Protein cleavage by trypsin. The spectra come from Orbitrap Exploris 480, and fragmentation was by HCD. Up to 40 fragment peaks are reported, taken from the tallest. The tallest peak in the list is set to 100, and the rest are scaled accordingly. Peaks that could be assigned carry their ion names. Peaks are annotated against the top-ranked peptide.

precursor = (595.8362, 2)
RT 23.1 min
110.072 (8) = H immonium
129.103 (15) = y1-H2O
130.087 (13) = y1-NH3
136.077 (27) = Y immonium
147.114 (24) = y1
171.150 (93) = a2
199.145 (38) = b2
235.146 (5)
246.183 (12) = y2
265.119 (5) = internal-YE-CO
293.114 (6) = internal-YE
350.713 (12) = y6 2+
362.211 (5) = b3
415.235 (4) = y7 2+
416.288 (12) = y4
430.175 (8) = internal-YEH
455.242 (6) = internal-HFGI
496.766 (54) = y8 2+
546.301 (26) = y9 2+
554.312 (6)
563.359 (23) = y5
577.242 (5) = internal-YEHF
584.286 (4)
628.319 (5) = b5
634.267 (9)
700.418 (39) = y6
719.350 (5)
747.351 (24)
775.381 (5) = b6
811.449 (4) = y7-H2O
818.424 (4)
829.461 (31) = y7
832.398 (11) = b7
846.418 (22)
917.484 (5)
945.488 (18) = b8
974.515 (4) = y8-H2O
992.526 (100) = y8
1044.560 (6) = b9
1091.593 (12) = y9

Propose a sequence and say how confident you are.
VVYEHFGIVK [firm]

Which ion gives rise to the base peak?
Ion y8 is the peak at m/z 992.526: the last 8 residues (YEHFGIVK), charge 1+.

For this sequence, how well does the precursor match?
Calculated m/z: 595.8320; error: +7.0 ppm.

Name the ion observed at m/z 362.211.
The annotation at m/z 362.211 is b3, which stands for the first 3 residues (VVY), charge 1+.

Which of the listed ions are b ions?
b2, b3, b5, b6, b7, b8 and b9.